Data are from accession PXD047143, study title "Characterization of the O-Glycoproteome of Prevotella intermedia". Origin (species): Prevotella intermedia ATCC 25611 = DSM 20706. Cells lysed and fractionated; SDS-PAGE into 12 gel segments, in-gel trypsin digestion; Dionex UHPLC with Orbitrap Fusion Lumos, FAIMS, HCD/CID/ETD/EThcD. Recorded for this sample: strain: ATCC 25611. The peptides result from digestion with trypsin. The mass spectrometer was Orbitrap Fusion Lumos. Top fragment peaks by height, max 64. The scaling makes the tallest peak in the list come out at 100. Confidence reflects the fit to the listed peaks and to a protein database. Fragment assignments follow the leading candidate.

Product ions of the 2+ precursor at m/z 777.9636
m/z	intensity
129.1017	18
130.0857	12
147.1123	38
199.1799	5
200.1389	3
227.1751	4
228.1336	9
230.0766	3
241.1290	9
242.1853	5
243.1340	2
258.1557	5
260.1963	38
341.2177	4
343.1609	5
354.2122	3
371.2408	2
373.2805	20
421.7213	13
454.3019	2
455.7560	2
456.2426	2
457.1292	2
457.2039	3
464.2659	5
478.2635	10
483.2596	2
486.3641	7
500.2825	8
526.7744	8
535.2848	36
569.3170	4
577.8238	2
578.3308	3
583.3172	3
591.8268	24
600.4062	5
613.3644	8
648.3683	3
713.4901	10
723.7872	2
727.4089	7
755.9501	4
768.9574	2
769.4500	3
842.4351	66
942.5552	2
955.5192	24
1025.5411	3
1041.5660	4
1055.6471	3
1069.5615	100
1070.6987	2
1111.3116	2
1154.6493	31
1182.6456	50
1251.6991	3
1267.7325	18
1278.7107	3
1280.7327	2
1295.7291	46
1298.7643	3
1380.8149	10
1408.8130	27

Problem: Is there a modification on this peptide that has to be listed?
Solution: Negative.

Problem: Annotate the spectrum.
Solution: y(1) 147.1123, y(2) 260.1963, y(3) 373.2805, y(4) 486.3641, y(5) 600.4062, y(6) 713.4901, y(8) 942.5552, y(9) 1055.6471, b(2) 258.1557, b(3) 371.2408, b(4) 500.2825, b(5) 613.3644, b(6) 727.4089, b(7) 842.4351, b(7)(2+) 421.7213, b(8) 955.5192, b(8)(2+) 478.2635, b(9) 1069.5615, b(9)(2+) 535.2848, b(10) 1182.6456, b(10)(2+) 591.8268, b(11) 1295.7291, b(11)(2+) 648.3683, b(12) 1408.8130, y(1)-H2O 129.1017, y(1)-NH3 130.0857, y(2)-H2O 242.1853, y(11)-NH3 1280.7327, b(2)-NH3 241.1290, b(3)-NH3 354.2122, b(4)-NH3 483.2596, b(9)-NH3(2+) 526.7744, b(10)-NH3(2+) 583.3172, b(11)-NH3 1278.7107, a(9) 1041.5660, a(10) 1154.6493, a(11) 1267.7325, a(12) 1380.8149, prec-H2O(2+) 768.9574, prec-NH3(2+) 769.4500, int IL-CO 199.1799, int IN-CO 200.1389, int IL 227.1751, int IN 228.1336, int ND 230.0766, int LE 243.1340, int INI 341.2177, int IND 343.1609, int INIL 454.3019, int INDI 456.2426, int NDIN 457.2039

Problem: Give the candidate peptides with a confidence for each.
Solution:
1. TRLEINDINILLK (0.99)

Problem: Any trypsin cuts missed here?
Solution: 1, namely after R2.

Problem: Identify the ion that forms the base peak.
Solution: mz=1069.5615; ion=b(9); description=the first 9 residues (TRLEINDIN), charge 1+